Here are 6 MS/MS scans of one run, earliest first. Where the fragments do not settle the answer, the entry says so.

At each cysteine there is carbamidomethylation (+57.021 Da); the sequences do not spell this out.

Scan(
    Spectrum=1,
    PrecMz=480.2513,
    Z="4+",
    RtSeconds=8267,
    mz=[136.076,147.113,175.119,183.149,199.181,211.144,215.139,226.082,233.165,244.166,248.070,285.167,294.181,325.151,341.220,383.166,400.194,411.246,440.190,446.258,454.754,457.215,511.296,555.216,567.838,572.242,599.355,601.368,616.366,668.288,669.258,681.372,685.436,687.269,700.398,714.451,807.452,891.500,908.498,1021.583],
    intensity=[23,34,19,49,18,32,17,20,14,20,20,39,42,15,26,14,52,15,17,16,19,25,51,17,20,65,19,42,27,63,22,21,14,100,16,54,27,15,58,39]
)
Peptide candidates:
1) RQN[Deamidated]GDDPLLTYRFPPK | 95%
Modified residues: deamidation on N3
Stretches of unproven order: R1-Q2, Y11-F13
Annotation:
  136.076 Y immonium
  147.113 y1
  183.149 internal PL-CO
  211.144 internal PL
  215.139 internal LT
  244.166 y2
  285.167 b2
  341.220 y3
  383.166 b3-NH3
  400.194 b3
  411.246 y10^3
  440.190 b4-NH3
  454.754 y7^2
  457.215 b4
  511.296 y8^2
  555.216 b5-NH3
  567.838 y9^2
  572.242 b5
  616.366 y10^2
  669.258 b6-H2O
  687.269 b6
  807.452 y6
  908.498 y7
  1021.583 y8

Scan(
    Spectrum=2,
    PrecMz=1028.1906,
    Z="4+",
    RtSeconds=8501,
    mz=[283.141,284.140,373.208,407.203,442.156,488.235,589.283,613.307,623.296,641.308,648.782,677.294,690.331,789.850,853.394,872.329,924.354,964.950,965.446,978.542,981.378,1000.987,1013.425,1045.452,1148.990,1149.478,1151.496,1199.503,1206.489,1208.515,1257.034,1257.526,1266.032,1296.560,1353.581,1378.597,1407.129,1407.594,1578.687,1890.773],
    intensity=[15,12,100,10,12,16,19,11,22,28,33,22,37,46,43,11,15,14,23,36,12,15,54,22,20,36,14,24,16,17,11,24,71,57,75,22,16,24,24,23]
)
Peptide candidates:
1) FSPATHPSEGLEENYCRNPDNDPQGPWCYTTDPEK as its M+1 isotope | 90%
Modified residues: only the fixed ones
Stretches of unproven order: F1-H6, P7-N18, P19-D20, P23-Q24, P33-K35
Annotation:
  283.141 internal PQG
  284.140 internal PW
  373.208 y3
  407.203 internal PATH
  442.156 internal PDND
  488.235 y4
  589.283 y5
  613.307 a6
  623.296 b6-H2O
  641.308 b6
  648.782 y10^2
  677.294 y11^2
  690.331 y6
  789.850 y13^2
  853.394 y7
  1013.425 y8
  1045.452 b18^2
  1151.496 b20^2
  1199.503 y9
  1208.515 b21^2
  1257.034 b22-H2O^2
  1257.526 b22-NH3^2
  1266.032 b22^2
  1296.560 y10
  1353.581 y11
  1378.597 b24^2
  1578.687 y13

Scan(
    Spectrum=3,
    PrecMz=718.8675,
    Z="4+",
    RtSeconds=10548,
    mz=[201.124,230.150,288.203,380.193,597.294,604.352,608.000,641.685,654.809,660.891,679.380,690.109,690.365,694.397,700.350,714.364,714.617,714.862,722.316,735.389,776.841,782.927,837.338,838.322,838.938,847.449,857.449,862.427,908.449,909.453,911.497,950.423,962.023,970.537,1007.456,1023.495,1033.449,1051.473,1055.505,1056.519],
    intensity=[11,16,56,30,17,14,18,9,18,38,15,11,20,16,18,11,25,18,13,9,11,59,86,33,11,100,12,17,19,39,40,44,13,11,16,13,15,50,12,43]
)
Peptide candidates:
1) DSSREFDLTKEEDLAALRHEIELR | 90%
Modified residues: none
Stretches of unproven order: S2-F6, E12-D13, A15-E22, L23-R24
Annotation:
  230.150 internal TK
  288.203 y2
  380.193 internal HEI
  604.352 y10^2
  608.000 y15^3
  641.685 y16^3
  654.809 b11^2
  660.891 y11^2
  679.380 y17^3
  690.109 y23^4
  690.365 y23^4 isotope
  714.364 prec-H2O^4
  714.617 prec-NH3^4
  714.862 prec-NH3^4 isotope
  722.316 b6
  776.841 b13^2
  782.927 y13^2
  837.338 b7
  838.938 y14-NH3^2
  847.449 y14^2
  862.427 b22^3
  911.497 y15^2
  950.423 b8
  962.023 y16^2
  1033.449 b9-H2O
  1051.473 b9

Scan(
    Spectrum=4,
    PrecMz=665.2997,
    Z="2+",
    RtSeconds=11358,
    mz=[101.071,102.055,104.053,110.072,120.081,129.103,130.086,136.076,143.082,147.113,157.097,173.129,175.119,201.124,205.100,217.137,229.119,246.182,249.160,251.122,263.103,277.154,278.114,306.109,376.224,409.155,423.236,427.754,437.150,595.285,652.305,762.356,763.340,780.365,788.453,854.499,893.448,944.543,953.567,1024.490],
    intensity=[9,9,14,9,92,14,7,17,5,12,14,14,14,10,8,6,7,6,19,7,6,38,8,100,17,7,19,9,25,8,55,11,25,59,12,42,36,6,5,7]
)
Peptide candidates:
1) [Carbamyl]-DFMIQGGDFTR | 99%
Modified residues: carbamylation on the N-terminus
Stretches of unproven order: D1-F2, G7-D8, F9-T10
Annotation:
  101.071 Q immonium
  104.053 M immonium
  120.081 F immonium
  175.119 y1
  263.103 internal DF
  278.114 a2
  306.109 b2
  409.155 a3
  423.236 y3
  437.150 b3
  595.285 y5
  652.305 y6
  762.356 y7-H2O
  763.340 y7-NH3
  780.365 y7
  893.448 y8
  1024.490 y9

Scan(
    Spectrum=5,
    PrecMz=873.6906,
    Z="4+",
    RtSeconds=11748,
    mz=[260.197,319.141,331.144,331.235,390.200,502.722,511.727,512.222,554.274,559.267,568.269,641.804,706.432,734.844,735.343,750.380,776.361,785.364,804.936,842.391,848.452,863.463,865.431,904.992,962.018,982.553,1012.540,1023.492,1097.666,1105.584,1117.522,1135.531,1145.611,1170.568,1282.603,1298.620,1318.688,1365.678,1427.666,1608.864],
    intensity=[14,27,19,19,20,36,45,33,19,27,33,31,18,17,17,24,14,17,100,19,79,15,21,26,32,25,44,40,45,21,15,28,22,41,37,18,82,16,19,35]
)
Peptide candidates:
1) FN[Deamidated]GGGHINHSIFWTNLSPNGGGEPKGELLEAIK | 55%
2) FNGGGHIN[Deamidated]HSIFWTNLSPNGGGEPKGELLEAIK | 35%
Same sequence; the site is what is uncertain.
Annotation for the leading candidate:
  260.197 y2
  331.235 y3
  502.722 b10-H2O^2
  511.727 b10^2
  559.267 b11-H2O^2
  568.269 b11^2
  641.804 b12^2
  734.844 b13^2
  735.343 b13^2 isotope
  776.361 b14-H2O^2
  785.364 b14^2
  804.936 y16^2
  842.391 b15^2
  848.452 y17^2
  904.992 y18^2
  962.018 y19^2
  1012.540 y20^2
  1097.666 y10
  1105.584 y21^2
  1117.522 b11-H2O
  1135.531 b11
  1282.603 b12
  1608.864 y16

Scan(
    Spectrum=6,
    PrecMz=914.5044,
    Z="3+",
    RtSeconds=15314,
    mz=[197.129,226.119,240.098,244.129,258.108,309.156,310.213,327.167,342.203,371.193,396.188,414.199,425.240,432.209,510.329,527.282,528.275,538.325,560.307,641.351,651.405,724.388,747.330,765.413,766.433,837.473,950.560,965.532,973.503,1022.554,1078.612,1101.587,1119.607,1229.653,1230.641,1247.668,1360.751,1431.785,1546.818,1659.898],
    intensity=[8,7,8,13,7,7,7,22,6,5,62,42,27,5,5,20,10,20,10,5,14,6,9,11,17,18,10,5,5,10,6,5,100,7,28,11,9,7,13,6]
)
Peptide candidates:
1) [Carbamyl]-ISTSLPVLDLIDAIQPGSINYDLLK | 90%
Modified residues: carbamylation on the N-terminus
Stretches of unproven order: I1-S2, T3-S4, L5-L10, S18-I19, N20-K25
Annotation:
  197.129 internal PV
  226.119 b2-H2O
  244.129 b2
  310.213 internal LPV
  327.167 b3-H2O
  342.203 internal LDL
  414.199 b4-H2O
  425.240 internal PVLD
  432.209 b4
  527.282 b5-H2O
  538.325 internal PVLDL
  560.307 y10^2
  651.405 internal PVLDLI
  765.413 y6
  965.532 y8
  1022.554 y9
  1101.587 y10-H2O
  1119.607 y10
  1229.653 y11-H2O
  1230.641 y11-NH3
  1247.668 y11
  1360.751 y12
  1431.785 y13
  1546.818 y14
  1659.898 y15

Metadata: The specimen is from Homo sapiens. Experimental condition: material: high-grade serous ovarian tumour tissue; clinical group: high-grade serous ovarian cancer. For digestion, trypsin was used. Precursor fragmentation: HCD.